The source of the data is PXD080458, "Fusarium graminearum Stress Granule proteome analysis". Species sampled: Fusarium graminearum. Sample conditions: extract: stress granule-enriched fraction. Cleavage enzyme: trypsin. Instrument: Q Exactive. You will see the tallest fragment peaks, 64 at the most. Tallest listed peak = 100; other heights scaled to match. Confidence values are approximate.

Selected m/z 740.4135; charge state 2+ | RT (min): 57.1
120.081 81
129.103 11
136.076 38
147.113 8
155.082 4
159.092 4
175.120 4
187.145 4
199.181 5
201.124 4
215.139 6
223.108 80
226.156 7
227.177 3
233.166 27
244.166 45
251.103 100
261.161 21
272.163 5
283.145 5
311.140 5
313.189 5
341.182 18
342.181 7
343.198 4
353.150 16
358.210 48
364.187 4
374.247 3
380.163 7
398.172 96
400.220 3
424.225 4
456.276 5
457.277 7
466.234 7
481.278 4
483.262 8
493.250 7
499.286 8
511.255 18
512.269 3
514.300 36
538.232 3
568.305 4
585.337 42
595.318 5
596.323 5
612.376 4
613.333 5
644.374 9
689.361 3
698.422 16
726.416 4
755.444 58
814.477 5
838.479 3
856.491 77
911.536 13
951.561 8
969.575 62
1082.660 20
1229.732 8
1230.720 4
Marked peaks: {"y1 +K": 147.113, "y2 +P": 244.166, "y3 +N": 358.210, "y4 +V": 457.277, "y5 +G": 514.300, "y6 +A": 585.337, "y7 +I": 698.422, "y8 +G": 755.444, "y9 +T": 856.491, "y10 +L": 969.575, "y11 +I": 1082.660, "y12 +F": 1229.732, "b2 +SY": 251.103, "b3 +F": 398.172, "b4 +I": 511.255, "y1-H2O": 129.103, "y2-H2O": 226.156, "y3-NH3": 341.182, "y6-NH3": 568.305, "y9-H2O": 838.479, "y10-H2O": 951.561, "b3-H2O": 380.163, "b4-H2O": 493.250, "a2": 223.108, "a4": 483.262, "LT-CO internal": 187.145, "IL-CO internal": 199.181, "LT internal": 215.139, "IL internal": 227.177, "FI-CO internal": 233.166, "FI internal": 261.161, "LTG internal": 272.163, "YF-CO internal": 283.145, "YF internal": 311.140, "TGIA internal": 343.198, "FIL internal": 374.247, "YFI internal": 424.225, "imm F": 120.081, "imm Y": 136.076}
What it could be: {"SYFILTGIAGVNPK": 0.99}
Modifications: none | Formula: C70H110N16O19 | Theoretical neutral mass: 1478.8133 Da | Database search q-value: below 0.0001 | From protein: Purine nucleoside permease (FUG_LOCUS211552, A0A2H3GIG7) | Measured neutral mass: 1478.812 Da | Order taken from the database: S1-Y2